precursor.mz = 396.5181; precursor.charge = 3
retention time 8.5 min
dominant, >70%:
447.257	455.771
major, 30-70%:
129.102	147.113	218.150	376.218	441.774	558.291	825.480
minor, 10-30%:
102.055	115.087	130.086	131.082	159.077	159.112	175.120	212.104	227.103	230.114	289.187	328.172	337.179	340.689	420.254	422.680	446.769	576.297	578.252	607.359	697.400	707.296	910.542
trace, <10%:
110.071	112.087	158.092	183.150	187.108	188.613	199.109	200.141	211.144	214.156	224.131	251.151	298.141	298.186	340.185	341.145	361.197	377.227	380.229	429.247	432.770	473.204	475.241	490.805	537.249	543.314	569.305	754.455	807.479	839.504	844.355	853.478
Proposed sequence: NKTHECNWR, probability 0.90
Molecular formula: C49H74N18O15S
Mass error: +1.9 ppm
Bond coverage: 8 of 8
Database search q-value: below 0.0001
Protein match: HNH Cas9-type domain-containing protein (Amuc_2010, B2UP49)
Location: 1068-1076
Measured neutral mass: 1186.532 Da
Residues the ladder does not order: none
Matched peaks: {"175.120": "y1", "361.197": "y2", "475.241": "y3", "578.252": "y4", "707.296": "y5", "844.355": "y6", "422.680": "y6++", "473.204": "y7++", "537.249": "y8++", "158.092": "y1-NH3", "102.055": "E immonium", "110.071": "H immonium", "112.087": "R-NH3 immonium"}

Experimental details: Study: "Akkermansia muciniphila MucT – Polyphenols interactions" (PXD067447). The sample analysed here came from Akkermansia muciniphila ATCC BAA-835. Sample conditions: strain: MucT (ATCC BAA-835); material: cells; medium: basal medium; treatment: vehicle control; time: 21 h. The proteins had been digested by trypsin. Instrument: Orbitrap Exploris 480, HCD.